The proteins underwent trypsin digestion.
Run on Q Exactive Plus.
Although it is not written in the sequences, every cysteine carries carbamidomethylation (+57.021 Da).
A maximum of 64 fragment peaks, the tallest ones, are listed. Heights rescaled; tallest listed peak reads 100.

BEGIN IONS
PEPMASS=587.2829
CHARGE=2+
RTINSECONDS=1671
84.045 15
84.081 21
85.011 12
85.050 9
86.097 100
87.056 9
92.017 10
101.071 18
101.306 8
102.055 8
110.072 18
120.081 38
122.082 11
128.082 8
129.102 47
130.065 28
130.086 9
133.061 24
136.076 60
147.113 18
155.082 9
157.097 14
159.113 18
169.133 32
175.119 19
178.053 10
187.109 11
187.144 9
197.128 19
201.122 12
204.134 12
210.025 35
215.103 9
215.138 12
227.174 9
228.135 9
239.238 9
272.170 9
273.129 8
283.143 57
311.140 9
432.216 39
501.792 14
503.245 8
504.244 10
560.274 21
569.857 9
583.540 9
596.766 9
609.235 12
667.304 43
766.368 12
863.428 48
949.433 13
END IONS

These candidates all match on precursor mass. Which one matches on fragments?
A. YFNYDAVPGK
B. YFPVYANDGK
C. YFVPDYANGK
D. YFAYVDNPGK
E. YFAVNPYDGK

(B)
Matched b and y ions per candidate: 5 for A, 8 for B, 6 for C, 5 for D and 5 for E.

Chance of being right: 99%
Peaks accounted for: 136.076 (imm(Y)), 283.143 (a2), 863.428 (y8), 129.102 (y1-H2O), 667.304 (y6), 432.216 (y8 2+), 120.081 (imm(F)), 84.081 (imm(K-NH3)), 147.113 (y1), 204.134 (y2), 766.368 (y7), 187.109 (y2-NH3), 504.244 (y5), 311.140 (b2), 130.086 (y1-NH3), 87.056 (imm(N))